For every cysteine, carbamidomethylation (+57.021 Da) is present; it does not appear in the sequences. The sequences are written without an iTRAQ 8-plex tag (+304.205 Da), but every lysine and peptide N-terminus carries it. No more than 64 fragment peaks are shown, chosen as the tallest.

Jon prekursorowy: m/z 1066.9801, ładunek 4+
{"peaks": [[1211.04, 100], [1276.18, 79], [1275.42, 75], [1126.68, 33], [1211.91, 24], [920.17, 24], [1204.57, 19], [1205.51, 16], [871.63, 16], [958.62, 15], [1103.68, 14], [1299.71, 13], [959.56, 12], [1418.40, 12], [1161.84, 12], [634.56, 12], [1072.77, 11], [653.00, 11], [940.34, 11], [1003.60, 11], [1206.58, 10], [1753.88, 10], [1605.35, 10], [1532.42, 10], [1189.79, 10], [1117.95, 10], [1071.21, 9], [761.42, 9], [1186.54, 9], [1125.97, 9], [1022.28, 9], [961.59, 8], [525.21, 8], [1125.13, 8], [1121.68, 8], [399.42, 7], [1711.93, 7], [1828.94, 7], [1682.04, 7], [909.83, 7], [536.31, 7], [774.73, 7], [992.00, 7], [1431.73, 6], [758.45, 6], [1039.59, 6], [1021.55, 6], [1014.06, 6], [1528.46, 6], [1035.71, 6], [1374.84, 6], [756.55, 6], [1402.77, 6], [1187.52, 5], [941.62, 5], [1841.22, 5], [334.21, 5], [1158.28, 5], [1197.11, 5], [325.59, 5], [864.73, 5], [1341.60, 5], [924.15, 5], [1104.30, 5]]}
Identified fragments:
mz,ion
536.31,y4
756.55,y6
871.63,y7
940.34,y8-18
941.62,y8-17
958.62,y8
1039.59,y9-18
1125.97,b17^2
1186.54,y10-18
1204.57,y10
1205.51,y10 13C
1211.04,b19^2
1275.42,b20^2
1374.84,y12
1402.77,b10
1431.73,y13
1828.94,y17-17
Ranking: {"SM(+15.99)QPGSDQNHFCQPTDVAVEPSTGAVFVSDGYCNSR": "90%"}
Theoretical neutral mass: 4263.8839 Da; Precursor mass error: +1.7 ppm; Explained intensity: 38%; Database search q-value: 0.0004; Order not fixed by the main ion series: S1-H10, F11-V17, A18-V19, P21-T23, A25-V26, F27-V28, G31-Y32, C33-R36

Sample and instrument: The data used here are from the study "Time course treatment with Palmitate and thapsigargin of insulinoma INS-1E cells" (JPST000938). The sample was obtained from Rattus rattus. Experimental condition: material: INS-1E insulinoma cells; strain: INS-1E. Proteins were subjected to digestion with trypsin. Setup: LTQ Orbitrap Velos, CID. Fragment masses are of low resolution, good to about 0.5 m/z.